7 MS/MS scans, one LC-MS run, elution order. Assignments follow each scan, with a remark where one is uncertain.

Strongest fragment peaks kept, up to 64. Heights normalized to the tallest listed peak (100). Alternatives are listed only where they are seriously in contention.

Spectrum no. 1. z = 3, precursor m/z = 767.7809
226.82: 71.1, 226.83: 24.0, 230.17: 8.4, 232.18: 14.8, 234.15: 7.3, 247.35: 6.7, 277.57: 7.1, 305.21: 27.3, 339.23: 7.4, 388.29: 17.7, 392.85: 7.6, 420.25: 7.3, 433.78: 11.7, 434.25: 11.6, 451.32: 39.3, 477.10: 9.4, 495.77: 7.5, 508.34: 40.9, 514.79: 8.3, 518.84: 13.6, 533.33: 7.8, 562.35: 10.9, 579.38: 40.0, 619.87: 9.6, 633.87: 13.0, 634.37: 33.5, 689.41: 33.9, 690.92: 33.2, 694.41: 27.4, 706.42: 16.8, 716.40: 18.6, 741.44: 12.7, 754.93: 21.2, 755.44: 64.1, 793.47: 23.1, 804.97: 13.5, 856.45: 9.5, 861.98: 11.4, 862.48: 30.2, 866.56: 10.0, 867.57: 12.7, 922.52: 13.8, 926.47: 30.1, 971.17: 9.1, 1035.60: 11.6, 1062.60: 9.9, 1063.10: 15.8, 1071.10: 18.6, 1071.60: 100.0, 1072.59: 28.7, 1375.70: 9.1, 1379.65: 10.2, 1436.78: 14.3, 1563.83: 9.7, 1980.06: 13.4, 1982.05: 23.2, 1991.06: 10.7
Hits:
  [TMTpro]-EK[TMTpro]PTW[Oxidation]LEVDAGK[TMTpro] [65%]
  [TMTpro]-EK[TMTpro]P[Oxidation]TWLEVDAGK[TMTpro] [10%]
Positional isomers that this scan does not fully resolve.
Measured neutral mass: 2300.321 Da
Annotated peaks for the leading candidate:
226.82: 71.1 unknown, 226.83: 24.0 unknown, 230.17: 8.4 unknown, 232.18: 14.8 unknown, 234.15: 7.3 unknown, 247.35: 6.7 unknown, 277.57: 7.1 unknown, 305.21: 27.3 tag ion, 339.23: 7.4 unknown, 388.29: 17.7 unknown, 392.85: 7.6 unknown, 420.25: 7.3 unknown, 433.78: 11.7 b2++, 434.25: 11.6 b1, 451.32: 39.3 y1, 477.10: 9.4 unknown, 495.77: 7.5 unknown, 508.34: 40.9 y2, 514.79: 8.3 unknown, 518.84: 13.6 unknown, 533.33: 7.8 unknown, 562.35: 10.9 y3-NH3, 579.38: 40.0 y3, 619.87: 9.6 unknown, 633.87: 13.0 b5++, 634.37: 33.5 unknown, 689.41: 33.9 unknown, 690.92: 33.2 unknown, 694.41: 27.4 y4, 706.42: 16.8 unknown, 716.40: 18.6 unknown, 741.44: 12.7 unknown, 754.93: 21.2 b7++, 755.44: 64.1 unknown, 793.47: 23.1 y5, 804.97: 13.5 unknown, 856.45: 9.5 unknown, 861.98: 11.4 b9++, 862.48: 30.2 unknown, 866.56: 10.0 b2, 867.57: 12.7 unknown, 922.52: 13.8 y6, 926.47: 30.1 unknown, 971.17: 9.1 unknown, 1035.60: 11.6 y7, 1062.60: 9.9 unknown, 1063.10: 15.8 unknown, 1071.10: 18.6 unknown, 1071.60: 100.0 unknown, 1072.59: 28.7 unknown, 1375.70: 9.1 unknown, 1379.65: 10.2 unknown, 1436.78: 14.3 unknown, 1563.83: 9.7 unknown, 1980.06: 13.4 unknown, 1982.05: 23.2 unknown, 1991.06: 10.7 unknown

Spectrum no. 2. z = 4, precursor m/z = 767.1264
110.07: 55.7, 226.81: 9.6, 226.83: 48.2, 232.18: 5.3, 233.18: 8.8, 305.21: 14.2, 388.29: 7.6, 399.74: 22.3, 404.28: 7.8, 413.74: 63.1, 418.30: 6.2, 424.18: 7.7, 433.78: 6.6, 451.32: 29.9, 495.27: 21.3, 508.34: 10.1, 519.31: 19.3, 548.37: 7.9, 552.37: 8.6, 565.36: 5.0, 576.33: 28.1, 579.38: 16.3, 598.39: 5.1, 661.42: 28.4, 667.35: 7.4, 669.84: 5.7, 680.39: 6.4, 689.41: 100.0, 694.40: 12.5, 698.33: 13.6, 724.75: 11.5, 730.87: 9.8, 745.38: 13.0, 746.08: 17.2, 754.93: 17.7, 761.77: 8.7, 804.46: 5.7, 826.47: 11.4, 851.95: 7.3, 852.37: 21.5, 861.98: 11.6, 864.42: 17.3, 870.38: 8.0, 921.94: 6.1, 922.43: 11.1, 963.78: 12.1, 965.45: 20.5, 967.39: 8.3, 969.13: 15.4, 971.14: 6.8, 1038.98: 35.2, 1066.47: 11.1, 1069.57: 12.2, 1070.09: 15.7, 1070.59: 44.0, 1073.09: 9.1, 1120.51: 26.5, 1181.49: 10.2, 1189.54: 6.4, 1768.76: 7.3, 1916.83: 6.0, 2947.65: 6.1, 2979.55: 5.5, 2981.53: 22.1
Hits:
  [TMTpro]-VDGLHYFSDNK[TMTpro]DVDGD[Dehydrated]QTYMR [45%]
  [TMTpro]-VDGLHYFSDNK[TMTpro]DVD[Dehydrated]GDQTYMR [40%]
Positional isomers that this scan does not fully resolve.
Measured neutral mass: 3064.476 Da
Annotated peaks for the leading candidate:
110.07: 55.7 imm(H), 226.81: 9.6 unknown, 226.83: 48.2 unknown, 232.18: 5.3 unknown, 233.18: 8.8 unknown, 305.21: 14.2 tag ion, 388.29: 7.6 unknown, 399.74: 22.3 unknown, 404.28: 7.8 b1, 413.74: 63.1 b5++, 418.30: 6.2 unknown, 424.18: 7.7 unknown, 433.78: 6.6 unknown, 451.32: 29.9 unknown, 495.27: 21.3 b6++, 508.34: 10.1 unknown, 519.31: 19.3 b2, 548.37: 7.9 unknown, 552.37: 8.6 unknown, 565.36: 5.0 unknown, 576.33: 28.1 b3, 579.38: 16.3 unknown, 598.39: 5.1 unknown, 661.42: 28.4 a4, 667.35: 7.4 b12+++, 669.84: 5.7 b9++, 680.39: 6.4 unknown, 689.41: 100.0 b4, 694.40: 12.5 unknown, 698.33: 13.6 y5, 724.75: 11.5 unknown, 730.87: 9.8 unknown, 745.38: 13.0 unknown, 746.08: 17.2 unknown, 754.93: 17.7 unknown, 761.77: 8.7 unknown, 804.46: 5.7 unknown, 826.47: 11.4 b5, 851.95: 7.3 unknown, 852.37: 21.5 y7, 861.98: 11.6 unknown, 864.42: 17.3 y12++, 870.38: 8.0 unknown, 921.94: 6.1 y13++, 922.43: 11.1 y13++ M+1, 963.78: 12.1 unknown, 965.45: 20.5 y14++, 967.39: 8.3 y8, 969.13: 15.4 unknown, 971.14: 6.8 unknown, 1038.98: 35.2 y15++, 1066.47: 11.1 y9, 1069.57: 12.2 unknown, 1070.09: 15.7 unknown, 1070.59: 44.0 unknown, 1073.09: 9.1 unknown, 1120.51: 26.5 y16++, 1181.49: 10.2 y10, 1189.54: 6.4 unknown, 1768.76: 7.3 unknown, 1916.83: 6.0 unknown, 2947.65: 6.1 unknown, 2979.55: 5.5 unknown, 2981.53: 22.1 unknown

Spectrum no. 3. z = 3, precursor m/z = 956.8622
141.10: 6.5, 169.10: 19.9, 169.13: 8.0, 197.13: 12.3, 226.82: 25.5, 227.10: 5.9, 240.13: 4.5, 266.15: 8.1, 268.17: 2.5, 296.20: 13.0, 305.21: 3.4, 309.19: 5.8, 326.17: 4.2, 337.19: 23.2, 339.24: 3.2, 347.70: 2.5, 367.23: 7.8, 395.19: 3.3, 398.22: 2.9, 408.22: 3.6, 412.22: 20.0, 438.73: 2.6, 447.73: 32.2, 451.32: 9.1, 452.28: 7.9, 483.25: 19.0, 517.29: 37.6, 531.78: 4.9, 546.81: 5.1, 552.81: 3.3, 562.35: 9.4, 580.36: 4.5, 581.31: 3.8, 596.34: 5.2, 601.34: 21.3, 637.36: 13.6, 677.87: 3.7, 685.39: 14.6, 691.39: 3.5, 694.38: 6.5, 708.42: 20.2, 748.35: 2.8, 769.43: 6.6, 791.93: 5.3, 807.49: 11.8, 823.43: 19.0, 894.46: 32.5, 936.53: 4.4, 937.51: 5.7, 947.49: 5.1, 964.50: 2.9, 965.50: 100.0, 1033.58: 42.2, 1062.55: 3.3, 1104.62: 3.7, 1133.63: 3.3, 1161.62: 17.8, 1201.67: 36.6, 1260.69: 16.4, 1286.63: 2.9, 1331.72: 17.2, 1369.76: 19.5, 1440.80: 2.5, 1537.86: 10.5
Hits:
  [TMTpro]-FGQGEAAPVVAPAPAPAPEVQT[Formyl]K[TMTpro] [90%]
Bond coverage: 20 of 22
Measured neutral mass: 2867.565 Da
Annotated peaks:
141.10: 6.5 int AP-CO, 169.10: 19.9 int AP, 169.13: 8.0 int PV-CO, 197.13: 12.3 int PV, 226.82: 25.5 unknown, 227.10: 5.9 int PE, 240.13: 4.5 int AAP, 266.15: 8.1 int PAP, 268.17: 2.5 int APV, 296.20: 13.0 int PVV, 305.21: 3.4 tag ion, 309.19: 5.8 unknown, 326.17: 4.2 int PEV, 337.19: 23.2 int APAP, 339.24: 3.2 unknown, 347.70: 2.5 unknown, 367.23: 7.8 int APVV, 395.19: 3.3 int PAPE, 398.22: 2.9 unknown, 408.22: 3.6 unknown, 412.22: 20.0 unknown, 438.73: 2.6 unknown, 447.73: 32.2 unknown, 451.32: 9.1 y1, 452.28: 7.9 b1, 483.25: 19.0 unknown, 517.29: 37.6 y6++, 531.78: 4.9 unknown, 546.81: 5.1 unknown, 552.81: 3.3 y7++, 562.35: 9.4 y2-H2O, 580.36: 4.5 y2, 581.31: 3.8 unknown, 596.34: 5.2 unknown, 601.34: 21.3 y8++, 637.36: 13.6 b3, 677.87: 3.7 unknown, 685.39: 14.6 y10++, 691.39: 3.5 y3-NH3, 694.38: 6.5 b4, 708.42: 20.2 y3, 748.35: 2.8 unknown, 769.43: 6.6 y12++, 791.93: 5.3 unknown, 807.49: 11.8 y4, 823.43: 19.0 b5, 894.46: 32.5 b6, 936.53: 4.4 y5, 937.51: 5.7 a7, 947.49: 5.1 b7-H2O, 964.50: 2.9 unknown, 965.50: 100.0 b7, 1033.58: 42.2 y6, 1062.55: 3.3 b8, 1104.62: 3.7 y7, 1133.63: 3.3 a9, 1161.62: 17.8 b9, 1201.67: 36.6 y8, 1260.69: 16.4 b10, 1286.63: 2.9 unknown, 1331.72: 17.2 b11, 1369.76: 19.5 y10, 1440.80: 2.5 y11, 1537.86: 10.5 y12

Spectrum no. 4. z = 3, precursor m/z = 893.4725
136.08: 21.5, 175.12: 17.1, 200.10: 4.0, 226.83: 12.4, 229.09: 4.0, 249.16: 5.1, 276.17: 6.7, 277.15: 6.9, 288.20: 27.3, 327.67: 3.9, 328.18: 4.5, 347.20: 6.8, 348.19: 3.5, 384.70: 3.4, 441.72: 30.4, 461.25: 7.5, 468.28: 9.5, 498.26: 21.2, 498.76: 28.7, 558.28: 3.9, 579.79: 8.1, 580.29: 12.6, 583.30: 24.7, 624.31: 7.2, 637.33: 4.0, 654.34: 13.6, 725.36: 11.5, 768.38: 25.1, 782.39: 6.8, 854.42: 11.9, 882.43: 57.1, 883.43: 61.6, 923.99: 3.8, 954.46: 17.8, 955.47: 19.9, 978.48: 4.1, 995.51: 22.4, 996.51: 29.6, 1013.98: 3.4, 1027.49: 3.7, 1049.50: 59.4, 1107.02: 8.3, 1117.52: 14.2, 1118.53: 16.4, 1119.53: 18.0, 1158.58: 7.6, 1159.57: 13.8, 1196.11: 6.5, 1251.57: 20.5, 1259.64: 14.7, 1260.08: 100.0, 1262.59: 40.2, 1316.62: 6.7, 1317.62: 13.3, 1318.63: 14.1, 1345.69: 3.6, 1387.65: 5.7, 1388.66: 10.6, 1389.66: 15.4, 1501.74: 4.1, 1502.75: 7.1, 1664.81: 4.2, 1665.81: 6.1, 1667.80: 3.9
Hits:
  [TMTpro]-YDANNIYLATFYSETRK[TMTpro] via the M+1 peak [80%]
Measured neutral mass: 2677.396 Da (M+1 peak)
Annotated peaks:
136.08: 21.5 imm(Y), 175.12: 17.1 unknown, 200.10: 4.0 unknown, 226.83: 12.4 unknown, 229.09: 4.0 unknown, 249.16: 5.1 unknown, 276.17: 6.7 unknown, 277.15: 6.9 unknown, 288.20: 27.3 unknown, 327.67: 3.9 unknown, 328.18: 4.5 unknown, 347.20: 6.8 unknown, 348.19: 3.5 unknown, 384.70: 3.4 unknown, 441.72: 30.4 unknown, 461.25: 7.5 unknown, 468.28: 9.5 b1, 498.26: 21.2 unknown, 498.76: 28.7 unknown, 558.28: 3.9 unknown, 579.79: 8.1 unknown, 580.29: 12.6 unknown, 583.30: 24.7 b2, 624.31: 7.2 unknown, 637.33: 4.0 unknown, 654.34: 13.6 b3, 725.36: 11.5 unknown, 768.38: 25.1 b4, 782.39: 6.8 unknown, 854.42: 11.9 unknown, 882.43: 57.1 b5, 883.43: 61.6 b5 M+1, 923.99: 3.8 unknown, 954.46: 17.8 unknown, 955.47: 19.9 unknown, 978.48: 4.1 b6-NH3, 995.51: 22.4 b6, 996.51: 29.6 b6 M+1, 1013.98: 3.4 unknown, 1027.49: 3.7 unknown, 1049.50: 59.4 unknown, 1107.02: 8.3 unknown, 1117.52: 14.2 unknown, 1118.53: 16.4 unknown, 1119.53: 18.0 unknown, 1158.58: 7.6 b7, 1159.57: 13.8 b7 M+1, 1196.11: 6.5 unknown, 1251.57: 20.5 unknown, 1259.64: 14.7 unknown, 1260.08: 100.0 unknown, 1262.59: 40.2 unknown, 1316.62: 6.7 unknown, 1317.62: 13.3 unknown, 1318.63: 14.1 unknown, 1345.69: 3.6 unknown, 1387.65: 5.7 unknown, 1388.66: 10.6 unknown, 1389.66: 15.4 unknown, 1501.74: 4.1 unknown, 1502.75: 7.1 unknown, 1664.81: 4.2 unknown, 1665.81: 6.1 unknown, 1667.80: 3.9 unknown

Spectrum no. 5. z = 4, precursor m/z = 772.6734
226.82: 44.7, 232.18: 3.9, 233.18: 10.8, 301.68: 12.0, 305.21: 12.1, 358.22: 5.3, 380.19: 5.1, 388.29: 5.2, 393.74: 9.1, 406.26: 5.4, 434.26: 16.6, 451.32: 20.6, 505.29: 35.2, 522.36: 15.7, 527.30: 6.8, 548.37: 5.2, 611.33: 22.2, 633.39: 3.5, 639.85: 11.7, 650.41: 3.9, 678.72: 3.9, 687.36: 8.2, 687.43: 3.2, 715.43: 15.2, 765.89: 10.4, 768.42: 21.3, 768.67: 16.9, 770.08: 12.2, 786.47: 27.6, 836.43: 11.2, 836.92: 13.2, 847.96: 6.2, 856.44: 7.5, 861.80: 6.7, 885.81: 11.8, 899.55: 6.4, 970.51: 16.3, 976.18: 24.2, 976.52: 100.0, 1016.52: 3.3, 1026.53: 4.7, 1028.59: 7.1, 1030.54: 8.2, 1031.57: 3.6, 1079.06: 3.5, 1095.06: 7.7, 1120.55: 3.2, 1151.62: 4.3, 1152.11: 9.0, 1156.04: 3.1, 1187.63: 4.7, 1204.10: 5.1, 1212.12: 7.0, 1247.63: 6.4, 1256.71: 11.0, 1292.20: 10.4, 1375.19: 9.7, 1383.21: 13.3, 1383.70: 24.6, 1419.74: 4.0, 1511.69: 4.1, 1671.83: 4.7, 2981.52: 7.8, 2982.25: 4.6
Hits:
  [TMTpro]-EAPLAIELDHDK[TMTpro]VMNMQAK[TMTpro] plus a sodium ion in place of a proton (+21.982 Da), site not determined [90%]
Measured neutral mass: 3086.664 Da
Annotated peaks:
226.82: 44.7 unknown, 232.18: 3.9 unknown, 233.18: 10.8 unknown, 301.68: 12.0 unknown, 305.21: 12.1 tag ion, 358.22: 5.3 unknown, 380.19: 5.1 unknown, 388.29: 5.2 unknown, 393.74: 9.1 unknown, 406.26: 5.4 a1, 434.26: 16.6 b1, 451.32: 20.6 y1, 505.29: 35.2 b2, 522.36: 15.7 y2, 527.30: 6.8 unknown, 548.37: 5.2 unknown, 611.33: 22.2 y10+++, 633.39: 3.5 y3-NH3, 639.85: 11.7 unknown, 650.41: 3.9 y3, 678.72: 3.9 unknown, 687.36: 8.2 y12+++, 687.43: 3.2 unknown, 715.43: 15.2 b4, 765.89: 10.4 b11++, 768.42: 21.3 precursor-NH3++++, 768.67: 16.9 precursor-NH3++++ M+1, 770.08: 12.2 unknown, 786.47: 27.6 b5, 836.43: 11.2 unknown, 836.92: 13.2 unknown, 847.96: 6.2 y9++, 856.44: 7.5 unknown, 861.80: 6.7 y17+++, 885.81: 11.8 unknown, 899.55: 6.4 b6, 970.51: 16.3 unknown, 976.18: 24.2 unknown, 976.52: 100.0 unknown, 1016.52: 3.3 unknown, 1026.53: 4.7 y6, 1028.59: 7.1 b7, 1030.54: 8.2 y12++, 1031.57: 3.6 b13++, 1079.06: 3.5 unknown, 1095.06: 7.7 y13++, 1120.55: 3.2 unknown, 1151.62: 4.3 y14++, 1152.11: 9.0 unknown, 1156.04: 3.1 unknown, 1187.63: 4.7 unknown, 1204.10: 5.1 unknown, 1212.12: 7.0 unknown, 1247.63: 6.4 unknown, 1256.71: 11.0 b9, 1292.20: 10.4 y17++, 1375.19: 9.7 unknown, 1383.21: 13.3 unknown, 1383.70: 24.6 unknown, 1419.74: 4.0 unknown, 1511.69: 4.1 unknown, 1671.83: 4.7 unknown, 2981.52: 7.8 unknown, 2982.25: 4.6 unknown

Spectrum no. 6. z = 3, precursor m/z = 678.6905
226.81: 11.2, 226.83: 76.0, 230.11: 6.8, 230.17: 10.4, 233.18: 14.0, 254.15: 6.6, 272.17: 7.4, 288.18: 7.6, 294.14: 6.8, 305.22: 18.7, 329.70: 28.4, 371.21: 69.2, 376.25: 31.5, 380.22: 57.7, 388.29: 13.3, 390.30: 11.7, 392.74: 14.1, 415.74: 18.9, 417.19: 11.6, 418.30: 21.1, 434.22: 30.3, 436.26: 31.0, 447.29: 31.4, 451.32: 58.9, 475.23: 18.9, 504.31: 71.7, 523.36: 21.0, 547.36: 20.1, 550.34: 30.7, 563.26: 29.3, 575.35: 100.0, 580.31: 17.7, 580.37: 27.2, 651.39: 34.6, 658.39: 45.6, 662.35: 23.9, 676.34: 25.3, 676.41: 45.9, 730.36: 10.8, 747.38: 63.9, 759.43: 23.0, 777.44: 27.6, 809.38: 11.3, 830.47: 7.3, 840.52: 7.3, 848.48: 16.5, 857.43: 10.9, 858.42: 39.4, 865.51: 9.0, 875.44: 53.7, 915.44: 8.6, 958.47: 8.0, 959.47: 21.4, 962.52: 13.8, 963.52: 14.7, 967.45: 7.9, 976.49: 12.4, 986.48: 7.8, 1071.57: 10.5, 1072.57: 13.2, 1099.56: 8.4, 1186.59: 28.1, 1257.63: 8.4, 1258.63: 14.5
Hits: none found
Measured neutral mass: 2033.050 Da

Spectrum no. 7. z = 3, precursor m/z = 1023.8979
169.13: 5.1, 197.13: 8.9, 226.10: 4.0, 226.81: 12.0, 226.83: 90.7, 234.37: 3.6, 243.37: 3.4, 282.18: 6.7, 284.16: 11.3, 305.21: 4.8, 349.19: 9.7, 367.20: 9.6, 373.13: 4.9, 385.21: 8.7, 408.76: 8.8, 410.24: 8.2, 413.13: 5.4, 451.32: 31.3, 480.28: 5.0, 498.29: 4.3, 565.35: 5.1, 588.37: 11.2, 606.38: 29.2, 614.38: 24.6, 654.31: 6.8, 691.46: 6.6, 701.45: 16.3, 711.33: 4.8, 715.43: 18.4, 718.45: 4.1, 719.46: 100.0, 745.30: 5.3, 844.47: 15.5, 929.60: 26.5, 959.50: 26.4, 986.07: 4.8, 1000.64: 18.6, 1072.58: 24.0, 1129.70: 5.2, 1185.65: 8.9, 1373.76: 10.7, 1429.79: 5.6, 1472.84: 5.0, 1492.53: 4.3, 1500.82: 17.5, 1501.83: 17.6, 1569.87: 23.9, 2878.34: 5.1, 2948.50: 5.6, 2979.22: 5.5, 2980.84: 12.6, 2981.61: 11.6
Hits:
  [TMTpro]-SLTIPIAQEDGAPVSTILDETYK[TMTpro] [99%]
Bond coverage: 13 of 22
Measured neutral mass: 3068.672 Da
Annotated peaks:
169.13: 5.1 int PV-CO, 197.13: 8.9 int PV, 226.10: 4.0 unknown, 226.81: 12.0 unknown, 226.83: 90.7 unknown, 234.37: 3.6 unknown, 243.37: 3.4 unknown, 282.18: 6.7 int PIA, 284.16: 11.3 int PVS, 305.21: 4.8 tag ion, 349.19: 9.7 unknown, 367.20: 9.6 unknown, 373.13: 4.9 int QED, 385.21: 8.7 int PVST, 408.76: 8.8 unknown, 410.24: 8.2 int PIAQ, 413.13: 5.4 unknown, 451.32: 31.3 y1, 480.28: 5.0 unknown, 498.29: 4.3 int PVSTI, 565.35: 5.1 unknown, 588.37: 11.2 b3-H2O, 606.38: 29.2 b3, 614.38: 24.6 y2, 654.31: 6.8 int PIAQED, 691.46: 6.6 a4, 701.45: 16.3 b4-H2O, 711.33: 4.8 unknown, 715.43: 18.4 y3, 718.45: 4.1 unknown, 719.46: 100.0 b4, 745.30: 5.3 unknown, 844.47: 15.5 y4, 929.60: 26.5 b6, 959.50: 26.4 y5, 986.07: 4.8 unknown, 1000.64: 18.6 b7, 1072.58: 24.0 y6, 1129.70: 5.2 unknown, 1185.65: 8.9 unknown, 1373.76: 10.7 y9, 1429.79: 5.6 b11, 1472.84: 5.0 unknown, 1492.53: 4.3 unknown, 1500.82: 17.5 b12, 1501.83: 17.6 b12 M+1, 1569.87: 23.9 y11, 2878.34: 5.1 unknown, 2948.50: 5.6 unknown, 2979.22: 5.5 unknown, 2980.84: 12.6 unknown, 2981.61: 11.6 unknown

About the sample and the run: Protease for the digest: trypsin. Instrument for these spectra: Orbitrap Fusion Lumos.